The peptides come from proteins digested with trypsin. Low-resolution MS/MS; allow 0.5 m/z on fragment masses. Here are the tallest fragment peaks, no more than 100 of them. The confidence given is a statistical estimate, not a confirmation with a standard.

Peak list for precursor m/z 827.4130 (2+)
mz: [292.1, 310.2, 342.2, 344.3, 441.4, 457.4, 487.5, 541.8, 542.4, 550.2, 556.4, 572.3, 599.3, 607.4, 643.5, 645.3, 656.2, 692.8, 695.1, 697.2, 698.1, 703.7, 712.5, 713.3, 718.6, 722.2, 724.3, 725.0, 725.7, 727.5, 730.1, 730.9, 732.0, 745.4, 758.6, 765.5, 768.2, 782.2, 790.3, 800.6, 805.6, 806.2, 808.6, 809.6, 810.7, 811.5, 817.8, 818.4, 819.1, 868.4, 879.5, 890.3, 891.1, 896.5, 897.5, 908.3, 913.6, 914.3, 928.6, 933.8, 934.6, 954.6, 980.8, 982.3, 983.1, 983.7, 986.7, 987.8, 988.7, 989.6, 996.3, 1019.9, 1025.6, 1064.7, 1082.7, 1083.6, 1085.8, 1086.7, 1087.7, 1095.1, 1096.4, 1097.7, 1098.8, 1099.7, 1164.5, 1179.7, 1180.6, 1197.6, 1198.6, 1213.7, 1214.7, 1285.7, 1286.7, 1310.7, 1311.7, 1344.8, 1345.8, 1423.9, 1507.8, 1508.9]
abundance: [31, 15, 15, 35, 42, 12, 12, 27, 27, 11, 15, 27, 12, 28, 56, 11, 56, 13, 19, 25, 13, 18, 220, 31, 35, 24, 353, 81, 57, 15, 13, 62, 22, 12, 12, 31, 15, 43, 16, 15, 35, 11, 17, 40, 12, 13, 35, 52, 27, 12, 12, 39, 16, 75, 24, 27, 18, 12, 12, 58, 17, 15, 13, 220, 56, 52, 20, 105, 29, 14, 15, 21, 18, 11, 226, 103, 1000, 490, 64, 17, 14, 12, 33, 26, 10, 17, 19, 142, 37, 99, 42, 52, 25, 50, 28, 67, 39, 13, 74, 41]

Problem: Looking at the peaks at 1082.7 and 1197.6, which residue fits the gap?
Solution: The residue matching the gap of 114.9 is aspartate (D), residue mass 115.0.

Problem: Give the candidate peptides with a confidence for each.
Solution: TEIIDGEALRDMYK
How sure: secure, 99%

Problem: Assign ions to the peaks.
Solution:
* 441.4 = y3
* 712.5 = y5
* 896.5 = y7
* 1082.7 = y9
* 1197.6 = y10
* 1310.7 = y11
* 344.3 = b3
* 572.3 = b5
* 1098.8 = b10
* 1213.7 = b11
* 1344.8 = b12
* 1507.8 = b13
* 897.5 = y7 isotope
* 1083.6 = y9 isotope
* 1099.7 = b10 isotope
* 1198.6 = y10 isotope
* 1214.7 = b11 isotope
* 1311.7 = y11 isotope
* 1345.8 = b12 isotope
* 1508.9 = b13 isotope

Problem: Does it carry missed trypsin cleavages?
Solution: 1 found, after R10.

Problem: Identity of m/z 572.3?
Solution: Peak at m/z 572.3, assigned b5: the first 5 residues (TEIID), charge 1+.

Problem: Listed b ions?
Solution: b3, b5, b10, b11, b12 and b13.

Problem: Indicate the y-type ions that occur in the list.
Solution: y3, y5, y7, y9, y10 and y11.